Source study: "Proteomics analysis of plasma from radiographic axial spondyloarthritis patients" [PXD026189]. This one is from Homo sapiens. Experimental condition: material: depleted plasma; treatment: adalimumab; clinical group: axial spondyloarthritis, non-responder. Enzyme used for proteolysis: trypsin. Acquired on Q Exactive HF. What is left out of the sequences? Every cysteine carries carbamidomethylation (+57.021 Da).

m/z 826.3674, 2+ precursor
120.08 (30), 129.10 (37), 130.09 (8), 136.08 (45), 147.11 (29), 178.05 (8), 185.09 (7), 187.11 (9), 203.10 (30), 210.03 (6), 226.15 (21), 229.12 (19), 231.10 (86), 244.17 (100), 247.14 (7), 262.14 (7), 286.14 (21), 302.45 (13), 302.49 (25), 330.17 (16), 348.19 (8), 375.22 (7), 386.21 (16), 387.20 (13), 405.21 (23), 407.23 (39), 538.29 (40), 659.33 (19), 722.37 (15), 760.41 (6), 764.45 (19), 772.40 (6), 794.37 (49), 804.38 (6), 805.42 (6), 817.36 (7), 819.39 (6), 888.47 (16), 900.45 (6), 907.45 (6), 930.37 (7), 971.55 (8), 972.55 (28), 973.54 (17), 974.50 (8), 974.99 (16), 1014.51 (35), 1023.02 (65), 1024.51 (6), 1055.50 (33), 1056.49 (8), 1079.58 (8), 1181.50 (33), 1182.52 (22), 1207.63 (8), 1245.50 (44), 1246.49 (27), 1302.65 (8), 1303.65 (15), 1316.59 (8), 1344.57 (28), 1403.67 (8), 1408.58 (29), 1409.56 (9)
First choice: M[Oxidation]TSNFPVDLSDYPK with a sodium ion in place of a proton (+21.982 Da); the site is not settled, 90%
Protein match: Apolipoprotein B-100 (APOB, P04114)
Measured neutral mass: 1650.720 Da
Assignments: 147.11 y1; 244.17 y2; 407.23 y3; 722.37 y6; 1055.50 y9; 1316.59 y11; 1403.67 y12; 930.37 b8; 1245.50 b11; 1408.58 b12; 129.10 y1-H2O; 130.09 y1-NH3; 226.15 y2-H2O; 185.09 b2-CH4SO; 1181.50 b11-CH4SO; 1344.57 b12-CH4SO; 794.37 precursor-CH4SO^2+; 817.36 precursor-H2O^2+; 120.08 imm. F; 136.08 imm. Y